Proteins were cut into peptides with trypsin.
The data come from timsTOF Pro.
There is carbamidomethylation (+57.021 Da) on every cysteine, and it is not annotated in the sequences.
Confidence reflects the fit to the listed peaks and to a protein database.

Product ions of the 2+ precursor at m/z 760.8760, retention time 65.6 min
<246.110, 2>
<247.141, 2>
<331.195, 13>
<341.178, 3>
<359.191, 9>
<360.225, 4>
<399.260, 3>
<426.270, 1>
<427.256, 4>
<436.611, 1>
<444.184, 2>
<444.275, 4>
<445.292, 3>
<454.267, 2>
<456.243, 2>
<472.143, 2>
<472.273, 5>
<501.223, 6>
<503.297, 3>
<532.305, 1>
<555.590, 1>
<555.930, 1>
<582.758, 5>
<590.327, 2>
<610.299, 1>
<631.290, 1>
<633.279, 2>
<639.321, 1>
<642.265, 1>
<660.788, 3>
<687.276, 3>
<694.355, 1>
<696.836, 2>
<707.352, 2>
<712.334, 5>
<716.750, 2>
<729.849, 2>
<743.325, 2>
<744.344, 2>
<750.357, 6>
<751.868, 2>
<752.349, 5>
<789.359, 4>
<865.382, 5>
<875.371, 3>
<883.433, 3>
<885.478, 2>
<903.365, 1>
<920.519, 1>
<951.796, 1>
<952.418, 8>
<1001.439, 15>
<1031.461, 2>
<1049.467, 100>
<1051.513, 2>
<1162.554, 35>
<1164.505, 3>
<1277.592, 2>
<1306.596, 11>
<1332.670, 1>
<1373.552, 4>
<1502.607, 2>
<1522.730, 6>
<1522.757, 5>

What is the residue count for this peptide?
Residue count: 14.

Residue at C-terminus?
Lysine [K].

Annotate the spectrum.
{"503.297": "y4", "590.327": "y5", "750.357": "y6", "865.382": "y7", "952.418": "y8", "1049.467": "y9", "1162.554": "y10", "1332.670": "y12", "246.110": "b3", "359.191": "b4", "472.273": "b5", "1031.461": "y9-H2O", "341.178": "b4-H2O", "454.267": "b5-H2O", "331.195": "a4", "751.868": "precursor-H2O++", "752.349": "precursor-NH3++"}

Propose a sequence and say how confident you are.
{"STGILPSDCSLGWK": "99%"}